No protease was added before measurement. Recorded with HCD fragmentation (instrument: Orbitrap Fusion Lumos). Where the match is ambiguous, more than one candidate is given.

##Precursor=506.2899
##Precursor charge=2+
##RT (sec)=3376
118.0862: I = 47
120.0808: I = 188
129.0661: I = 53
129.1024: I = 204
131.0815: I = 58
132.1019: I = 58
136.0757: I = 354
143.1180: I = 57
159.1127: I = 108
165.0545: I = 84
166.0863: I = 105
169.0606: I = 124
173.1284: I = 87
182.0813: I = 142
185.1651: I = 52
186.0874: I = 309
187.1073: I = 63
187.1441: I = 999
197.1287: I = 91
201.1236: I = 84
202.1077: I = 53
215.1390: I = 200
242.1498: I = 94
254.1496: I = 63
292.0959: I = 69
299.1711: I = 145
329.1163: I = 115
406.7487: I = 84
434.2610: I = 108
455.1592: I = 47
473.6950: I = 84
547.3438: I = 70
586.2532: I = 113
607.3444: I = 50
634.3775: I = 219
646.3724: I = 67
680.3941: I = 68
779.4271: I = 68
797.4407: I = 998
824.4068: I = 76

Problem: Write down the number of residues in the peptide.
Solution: The peptide has 9 residues.

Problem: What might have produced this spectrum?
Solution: TIYSISSLK
Confidence in the match: secure
Runners-up: none in contention

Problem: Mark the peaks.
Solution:
mz,ion
434.2610,y4
547.3438,y5
634.3775,y6
797.4407,y7
215.1390,b2
129.1024,y1-H2O
779.4271,y7-H2O
197.1287,b2-H2O
187.1441,a2
173.1284,internal SI-CO
201.1236,internal SI
136.0757,imm(Y)

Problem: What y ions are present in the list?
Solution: y4, y5, y6 and y7.

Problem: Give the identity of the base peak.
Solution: m/z 187.1441 is labelled a2, which refers to the first 2 residues (TI), charge 1+, minus CO.

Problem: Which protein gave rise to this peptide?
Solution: Dolichyl pyrophosphate Glc1Man9GlcNAc2 alpha-1,3-glucosyltransferase (ALG8, Q9BVK2), residues 438 to 446.